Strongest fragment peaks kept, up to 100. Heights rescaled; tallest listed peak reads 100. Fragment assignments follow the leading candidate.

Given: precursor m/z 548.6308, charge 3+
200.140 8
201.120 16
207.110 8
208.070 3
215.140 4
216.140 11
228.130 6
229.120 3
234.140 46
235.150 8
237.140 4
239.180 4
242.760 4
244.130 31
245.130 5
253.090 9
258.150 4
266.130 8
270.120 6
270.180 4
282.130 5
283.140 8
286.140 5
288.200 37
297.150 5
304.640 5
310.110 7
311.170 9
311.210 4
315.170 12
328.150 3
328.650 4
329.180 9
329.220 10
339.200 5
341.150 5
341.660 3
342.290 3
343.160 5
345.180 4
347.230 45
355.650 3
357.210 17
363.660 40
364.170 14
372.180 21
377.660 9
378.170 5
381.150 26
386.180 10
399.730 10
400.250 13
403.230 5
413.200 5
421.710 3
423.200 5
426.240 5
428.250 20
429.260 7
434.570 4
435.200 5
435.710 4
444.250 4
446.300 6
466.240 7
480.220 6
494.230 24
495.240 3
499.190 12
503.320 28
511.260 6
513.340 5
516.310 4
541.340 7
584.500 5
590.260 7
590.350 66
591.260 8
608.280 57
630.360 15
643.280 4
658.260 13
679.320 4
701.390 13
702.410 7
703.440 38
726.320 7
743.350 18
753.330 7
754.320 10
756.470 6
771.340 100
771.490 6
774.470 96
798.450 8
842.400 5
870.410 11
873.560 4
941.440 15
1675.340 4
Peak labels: 347.230 [y3 +LSK], 446.300 [y4 +V], 503.320 [y5 +G], 590.350 [y6 +S], 703.440 [y7 +L], 774.470 [y8 +A], 266.130 [b3 +AGH], 381.150 [b4 +D], 494.230 [b5 +I], 608.280 [b6 +N], 304.640 [b6²⁺], 771.340 [b7 +Y], 386.180 [b7²⁺], 870.410 [b8 +V], 435.710 [b8²⁺], 941.440 [b9 +A], 329.220 [y3-H2O], 215.140 [y4-NH3²⁺], 756.470 [y8-H2O], 590.260 [b6-H2O], 591.260 [b6-NH3], 753.330 [b7-H2O], 754.320 [b7-NH3], 377.660 [b7-NH3²⁺], 466.240 [a5], 743.350 [a7], 229.120 [int. DI], 244.130 [int. SGV], 270.180 [int. GVL], 329.180 [int. ALSG], 343.160 [int. DIN], 423.200 [int. GHDI], 480.220 [int. HDIN]
Suggested sequence: AGHDINYVALSGVLSK (99%)
PTMs: none
Molecular formula: C73H118N20O23
Monoisotopic mass: 1642.8679 Da
Precursor mass error: +1.6 ppm
Share of listed intensity explained: 55%
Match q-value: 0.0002
Protein match: Alpha-methylacyl-CoA racemase (Amacr, P70473)
Termini: one end was not made by the enzyme
Order not fixed by the main ion series: A1-H3, L14-K16

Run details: This sample is of Rattus norvegicus origin. Protein digestion was performed with trypsin. Run on Q Exactive HF-X.